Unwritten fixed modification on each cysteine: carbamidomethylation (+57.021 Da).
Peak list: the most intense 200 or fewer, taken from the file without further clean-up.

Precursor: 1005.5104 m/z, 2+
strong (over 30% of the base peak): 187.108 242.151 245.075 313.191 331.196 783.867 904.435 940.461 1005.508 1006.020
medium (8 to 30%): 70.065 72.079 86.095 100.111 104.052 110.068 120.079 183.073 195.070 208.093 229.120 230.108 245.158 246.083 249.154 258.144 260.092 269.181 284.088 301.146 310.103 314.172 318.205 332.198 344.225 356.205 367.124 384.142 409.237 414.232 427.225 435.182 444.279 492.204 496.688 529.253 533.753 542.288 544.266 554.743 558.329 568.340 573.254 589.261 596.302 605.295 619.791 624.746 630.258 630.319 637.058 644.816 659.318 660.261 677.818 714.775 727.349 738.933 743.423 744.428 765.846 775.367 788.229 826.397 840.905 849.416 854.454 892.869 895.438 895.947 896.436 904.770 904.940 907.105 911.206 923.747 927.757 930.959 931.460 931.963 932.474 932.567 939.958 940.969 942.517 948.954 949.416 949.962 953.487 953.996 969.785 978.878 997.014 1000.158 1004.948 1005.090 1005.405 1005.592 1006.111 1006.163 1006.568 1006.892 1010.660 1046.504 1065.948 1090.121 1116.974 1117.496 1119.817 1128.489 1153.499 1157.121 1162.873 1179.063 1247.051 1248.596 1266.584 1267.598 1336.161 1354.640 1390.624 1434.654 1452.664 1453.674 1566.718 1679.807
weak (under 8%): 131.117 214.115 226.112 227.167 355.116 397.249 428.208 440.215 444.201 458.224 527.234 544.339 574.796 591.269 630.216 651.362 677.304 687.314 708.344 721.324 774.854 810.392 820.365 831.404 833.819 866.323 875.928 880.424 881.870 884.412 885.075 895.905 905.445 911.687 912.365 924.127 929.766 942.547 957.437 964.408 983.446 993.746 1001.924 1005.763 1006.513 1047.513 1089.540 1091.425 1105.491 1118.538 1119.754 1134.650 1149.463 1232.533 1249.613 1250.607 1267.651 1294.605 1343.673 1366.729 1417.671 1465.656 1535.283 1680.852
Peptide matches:
1. IQTDADVHGDTISVNLQAL	0.99
Modifications: none
Mass error: -0.1 ppm
Share of listed intensity explained: 32%
Bonds covered: 15 of 18
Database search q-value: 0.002
From protein: Uncharacterized protein (HFX_5226, I3R9Z8)
Location: 58-76
Observed mass: 2009.006 Da
Residues the ladder does not order: T3-D4, G9-T11
Assigned peaks: y3 331.20, y4 444.28, y5 558.33, y7 744.43, y12 1267.65, y13 1366.73, y18²⁺ 948.95, b2 242.15, b4 458.22, b5 529.25, b8 880.42, b11 1153.50, b12 1266.58, b13²⁺ 677.30, b14 1452.66, b15 1566.72, b15²⁺ 783.87, b16 1679.81, b17²⁺ 904.44, b18²⁺ 939.96, y3-NH3 314.17, y12-NH3 1250.61, y17-H2O²⁺ 875.93, y18-NH3²⁺ 940.46, b4-H2O 440.22, b12-H2O 1248.60, b14-H2O 1434.65, b15-H2O²⁺ 774.85, b15-NH3²⁺ 775.37, b16-H2O²⁺ 831.40, b17-H2O²⁺ 895.44, b18-H2O²⁺ 930.96, prec²⁺ 1005.51, internal SVN 301.15, internal ISVN 414.23, internal NLQA 427.23, immonium V 72.08, immonium L/I 86.10, immonium H 110.07, y3 iso1 332.20, b17-H2O²⁺ iso1 895.95, b17²⁺ iso1 904.94, b17²⁺ iso2 905.45, b18-H2O²⁺ iso1 931.46, b18-H2O²⁺ iso2 931.96, y18-NH3²⁺ iso1 940.97, b12 iso1 1267.60, b14 iso1 1453.67

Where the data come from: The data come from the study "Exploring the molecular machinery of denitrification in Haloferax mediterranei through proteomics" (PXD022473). The sample was sourced from Haloferax mediterranei ATCC 33500. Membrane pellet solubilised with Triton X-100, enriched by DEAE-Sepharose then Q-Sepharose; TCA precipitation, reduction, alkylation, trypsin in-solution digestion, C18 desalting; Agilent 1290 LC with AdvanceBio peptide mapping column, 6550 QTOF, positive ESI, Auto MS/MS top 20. Sample conditions: strain: R-4 (ATCC 33500); material: membrane fraction (detergent micelles); genotype: wild type; treatment: anaerobic with 50 mM nitrate (denitrifying); time: 6 days anaerobic incubation; medium: 20% salt water with 0.5% yeast extract; extract: Triton X-100 solubilised membrane proteins; method: reversed-phase peptide LC, positive ESI QTOF, Auto MS/MS. The proteins underwent trypsin digestion. Fragment ions were generated by CID.